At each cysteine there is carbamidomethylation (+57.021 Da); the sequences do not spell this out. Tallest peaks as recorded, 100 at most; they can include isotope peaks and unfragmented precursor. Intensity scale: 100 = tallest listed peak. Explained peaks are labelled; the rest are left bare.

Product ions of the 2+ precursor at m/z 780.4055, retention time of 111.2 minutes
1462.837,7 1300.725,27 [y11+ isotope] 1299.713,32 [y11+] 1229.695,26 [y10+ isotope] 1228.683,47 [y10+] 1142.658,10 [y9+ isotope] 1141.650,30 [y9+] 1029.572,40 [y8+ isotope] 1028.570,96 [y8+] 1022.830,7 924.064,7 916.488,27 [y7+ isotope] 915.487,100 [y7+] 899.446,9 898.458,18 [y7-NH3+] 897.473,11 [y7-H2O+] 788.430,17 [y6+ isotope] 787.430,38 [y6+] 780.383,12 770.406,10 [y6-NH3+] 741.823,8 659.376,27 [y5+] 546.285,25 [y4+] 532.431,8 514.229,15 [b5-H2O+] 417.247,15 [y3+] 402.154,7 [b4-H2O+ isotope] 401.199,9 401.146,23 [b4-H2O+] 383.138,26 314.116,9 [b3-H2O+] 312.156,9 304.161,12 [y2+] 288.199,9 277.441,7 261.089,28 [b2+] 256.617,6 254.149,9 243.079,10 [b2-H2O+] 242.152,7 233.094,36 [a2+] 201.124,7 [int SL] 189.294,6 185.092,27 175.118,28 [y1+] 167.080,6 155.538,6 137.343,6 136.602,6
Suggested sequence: EMASLLQQIEIER [secure, 99%]
Elemental formula: C66H114N18O23S
Calculated monoisotopic mass: 1558.8025 Da
Precursor mass error: -3.9 ppm
Matched intensity: 80%
Observed mass: 1558.796 Da
Stretches of unproven order: E1-M2

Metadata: The sample analysed here came from Homo sapiens. Sample conditions: material: retinal pigment epithelium, organelle-enriched fraction; clinical group: early AMD (Minnesota Grading System stage 2). Proteolytic enzyme: trypsin. The instrument in this experiment was Orbitrap Fusion Lumos.